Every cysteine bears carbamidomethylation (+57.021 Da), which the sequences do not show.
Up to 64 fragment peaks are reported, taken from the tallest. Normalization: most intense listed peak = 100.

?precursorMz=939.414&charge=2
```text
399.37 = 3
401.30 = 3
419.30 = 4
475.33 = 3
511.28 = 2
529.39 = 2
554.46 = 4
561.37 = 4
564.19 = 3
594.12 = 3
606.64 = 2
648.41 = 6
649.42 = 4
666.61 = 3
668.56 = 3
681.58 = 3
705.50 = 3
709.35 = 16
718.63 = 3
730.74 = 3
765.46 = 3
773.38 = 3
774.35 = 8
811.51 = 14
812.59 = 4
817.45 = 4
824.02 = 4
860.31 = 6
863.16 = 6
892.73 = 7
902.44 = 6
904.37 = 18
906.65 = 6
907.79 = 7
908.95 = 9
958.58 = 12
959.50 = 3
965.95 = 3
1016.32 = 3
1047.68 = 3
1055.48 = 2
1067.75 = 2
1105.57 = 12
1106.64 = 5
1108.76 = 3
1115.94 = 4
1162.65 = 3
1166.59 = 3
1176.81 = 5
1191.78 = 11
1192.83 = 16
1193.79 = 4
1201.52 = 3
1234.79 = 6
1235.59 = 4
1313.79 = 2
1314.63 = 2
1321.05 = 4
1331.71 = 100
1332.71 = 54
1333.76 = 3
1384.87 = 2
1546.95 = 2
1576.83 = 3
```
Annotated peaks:
| m/z | ion |
|---|---|
| 401.30 | b4-H2O |
| 419.30 | b4 |
| 529.39 | b5-H2O |
| 561.37 | y4 |
| 648.41 | y5 |
| 666.61 | y10++ |
| 773.38 | b7 |
| 774.35 | y12++ |
| 811.51 | y6 |
| 812.59 | y6 iso1 |
| 902.44 | b8-H2O |
| 958.58 | y7 |
| 959.50 | y7 iso1 |
| 1105.57 | y8 |
| 1106.64 | y8 iso1 |
| 1234.79 | y9 |
| 1313.79 | y10-H2O |
| 1314.63 | y10-NH3 |
| 1331.71 | y10 |
| 1332.71 | y10 iso1 |
| 1546.95 | y12 |
First choice: [Formyl]-SSESKPEFFYSEEQR (65%) / S[Formyl]SESKPEFFYSEEQR (10%) / SS[Formyl]ESKPEFFYSEEQR (10%)
Protein match: Protein FAM83G (FAM83G, A6ND36) | Protein's organism: Homo sapiens

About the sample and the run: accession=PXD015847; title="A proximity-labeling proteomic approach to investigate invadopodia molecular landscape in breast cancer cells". Species sampled: Homo sapiens. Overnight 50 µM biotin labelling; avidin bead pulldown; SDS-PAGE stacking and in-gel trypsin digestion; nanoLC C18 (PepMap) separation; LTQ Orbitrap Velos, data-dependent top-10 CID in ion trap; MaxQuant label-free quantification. Recorded for this sample: strain: MDA-MB-231; material: cells; extract: avidin pulldown of biotinylated proteins. Protease: trypsin. Note that the instrument was LTQ Orbitrap Velos. Fragment m/z values are accurate only to about 0.5.